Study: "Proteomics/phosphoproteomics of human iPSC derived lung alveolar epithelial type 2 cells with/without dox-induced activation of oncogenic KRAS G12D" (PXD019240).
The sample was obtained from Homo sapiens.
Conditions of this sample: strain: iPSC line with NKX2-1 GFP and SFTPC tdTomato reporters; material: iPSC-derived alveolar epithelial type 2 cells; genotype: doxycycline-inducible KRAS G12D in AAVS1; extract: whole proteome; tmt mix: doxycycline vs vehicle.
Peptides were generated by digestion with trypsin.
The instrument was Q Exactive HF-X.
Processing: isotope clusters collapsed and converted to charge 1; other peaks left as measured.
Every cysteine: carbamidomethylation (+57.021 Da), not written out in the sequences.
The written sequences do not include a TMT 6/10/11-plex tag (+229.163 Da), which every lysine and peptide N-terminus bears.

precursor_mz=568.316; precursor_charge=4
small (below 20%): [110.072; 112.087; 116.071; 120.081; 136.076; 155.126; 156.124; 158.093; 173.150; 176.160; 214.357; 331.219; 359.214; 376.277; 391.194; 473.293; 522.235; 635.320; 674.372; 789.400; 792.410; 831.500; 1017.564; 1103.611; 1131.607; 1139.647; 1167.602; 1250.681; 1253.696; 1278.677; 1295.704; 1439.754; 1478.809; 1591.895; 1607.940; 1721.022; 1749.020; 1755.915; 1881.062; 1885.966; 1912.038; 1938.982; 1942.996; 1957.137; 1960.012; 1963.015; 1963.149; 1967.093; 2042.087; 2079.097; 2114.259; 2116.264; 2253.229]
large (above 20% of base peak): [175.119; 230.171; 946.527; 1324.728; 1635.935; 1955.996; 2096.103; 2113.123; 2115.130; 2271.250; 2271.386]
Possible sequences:
#1 EKDDANFKLMSER [0.99]
Mods: only the fixed ones | Formula: C90[13C]12H167N22[15N]3O30S | Explained intensity: 40% | Backbone bonds with an ion: 11 of 12 | Residues whose order the peaks leave open: K2-D3
Peak labels: Imm-R-NH3 at 112.087 | Imm-F at 120.081 | y1-NH3 at 158.093 | y1 at 175.119 | cleaved tag at 230.171 | a1 at 331.219 | b1 at 359.214 | y3 at 391.194 | y4 at 522.235 | y5 at 635.320 | b3 at 831.500 | b4 at 946.527 | b5 at 1017.564 | a6 at 1103.611 | b6 at 1131.607 | y7 at 1139.647 | a7 at 1250.681 | y8 at 1253.696 | b7 at 1278.677 | y9 at 1324.728 | y10 at 1439.754 | a8 at 1607.940 | b8 at 1635.935 | a9 at 1721.022 | b9 at 1749.020 | y12 at 1912.038 | b11 at 1967.093 | b12-NH3 at 2079.097